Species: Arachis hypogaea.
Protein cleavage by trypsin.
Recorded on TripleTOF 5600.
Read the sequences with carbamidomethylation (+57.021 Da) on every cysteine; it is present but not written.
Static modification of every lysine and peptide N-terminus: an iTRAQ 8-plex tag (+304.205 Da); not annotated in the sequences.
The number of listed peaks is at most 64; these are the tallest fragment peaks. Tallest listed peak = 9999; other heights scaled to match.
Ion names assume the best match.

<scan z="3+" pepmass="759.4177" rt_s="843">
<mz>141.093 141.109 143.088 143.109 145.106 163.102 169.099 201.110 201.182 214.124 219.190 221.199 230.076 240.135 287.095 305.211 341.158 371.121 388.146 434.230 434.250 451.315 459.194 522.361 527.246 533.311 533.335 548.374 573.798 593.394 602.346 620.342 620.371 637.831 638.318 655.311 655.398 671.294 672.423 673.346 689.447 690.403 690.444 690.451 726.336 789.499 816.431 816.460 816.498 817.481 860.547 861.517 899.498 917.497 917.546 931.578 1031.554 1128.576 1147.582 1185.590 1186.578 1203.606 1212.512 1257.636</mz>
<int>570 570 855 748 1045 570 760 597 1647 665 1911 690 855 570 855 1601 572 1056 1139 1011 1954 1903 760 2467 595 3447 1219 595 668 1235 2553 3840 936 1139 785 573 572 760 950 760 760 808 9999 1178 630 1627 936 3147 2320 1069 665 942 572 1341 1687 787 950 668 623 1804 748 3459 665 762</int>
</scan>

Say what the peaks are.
{"y1+ +K": 451.315, "y2+ +A": 522.361, "y3+ +A": 593.394, "y4+ +P": 690.444, "y5+ +V": 789.499, "y6+ +A": 860.547, "y7+ +A": 931.578, "b1+ +E": 434.250, "b2+ +V": 533.311, "b3+ +S": 620.342, "b5+ +PV": 816.460, "b7+ +TN": 1031.554, "b9+ +DG": 1203.606, "b3-H2O+": 602.346, "b6-H2O+": 899.498, "b8-H2O+": 1128.576, "b9-H2O+": 1185.590, "b9-NH3+": 1186.578, "b10-NH3+": 1257.636, "internal PAA": 240.135, "internal NDG": 287.095, "internal TNDG": 388.146, "internal PVTND": 527.246, "tag ion": 305.211}

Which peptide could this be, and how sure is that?
EVSPVTNDGAAAAVPAAK
Conf.: secure, 99%

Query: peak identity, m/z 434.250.
m/z 434.250: b1+, the first residue (E), charge 1+.

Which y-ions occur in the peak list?
y1, y2, y3, y4, y5, y6 and y7.

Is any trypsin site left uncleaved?
Missed cleavages: none.

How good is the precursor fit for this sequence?
The theoretical m/z is 759.4284, which gives an error of -14.1 ppm.